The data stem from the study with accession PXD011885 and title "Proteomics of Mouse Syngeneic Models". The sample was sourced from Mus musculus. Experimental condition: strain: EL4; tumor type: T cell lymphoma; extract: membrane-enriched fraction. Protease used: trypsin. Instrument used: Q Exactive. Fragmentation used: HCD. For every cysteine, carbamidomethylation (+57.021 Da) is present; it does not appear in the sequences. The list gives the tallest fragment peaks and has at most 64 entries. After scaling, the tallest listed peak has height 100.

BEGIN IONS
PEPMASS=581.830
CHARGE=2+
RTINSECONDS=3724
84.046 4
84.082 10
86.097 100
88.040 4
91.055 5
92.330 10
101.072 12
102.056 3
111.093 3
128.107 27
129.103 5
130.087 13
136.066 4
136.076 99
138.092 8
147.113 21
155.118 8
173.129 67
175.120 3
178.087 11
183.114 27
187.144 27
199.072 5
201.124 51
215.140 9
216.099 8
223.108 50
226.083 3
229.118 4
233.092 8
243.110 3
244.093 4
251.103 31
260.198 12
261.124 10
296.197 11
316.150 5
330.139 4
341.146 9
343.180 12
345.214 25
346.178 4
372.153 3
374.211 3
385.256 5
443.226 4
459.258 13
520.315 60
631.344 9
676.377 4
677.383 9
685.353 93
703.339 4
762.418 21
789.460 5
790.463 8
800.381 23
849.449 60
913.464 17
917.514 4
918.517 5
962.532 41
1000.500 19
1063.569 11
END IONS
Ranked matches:
#1 VTLSNQPYIK (prob. 99%)
PTMs: none
Chemical formula: C53H87N13O16
Explained intensity: 59%
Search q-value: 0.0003
Protein: Thy-1 membrane glycoprotein (Thy1, P01831)
Protein positions: 79-88
Precursor neutral mass: 1161.645 Da
Assignments:
mz,ion
86.097,immonium L/I
136.076,immonium Y
173.129,a2
849.449,y7
520.315,y4
201.124,b2
962.532,y8
183.114,b2-H2O
187.144,TL-CO internal
147.113,y1
762.418,y6
130.087,y1-NH3
260.198,y2
101.072,immonium Q
296.197,b3-H2O
261.124,PY internal
84.082,immonium K-NH3
631.344,y5-NH3
215.140,TL internal
129.103,y1-H2O
84.046,immonium Q-NH3
443.226,LSNQ internal
330.139,SNQ internal
243.110,NQ internal
374.211,PYI internal
Probably co-isolated: YSLDPENPTK (2+), giving b2 251.103, y3 345.214, y4 459.258, y6 685.353, y7 800.381, y8 913.464, y9 1000.500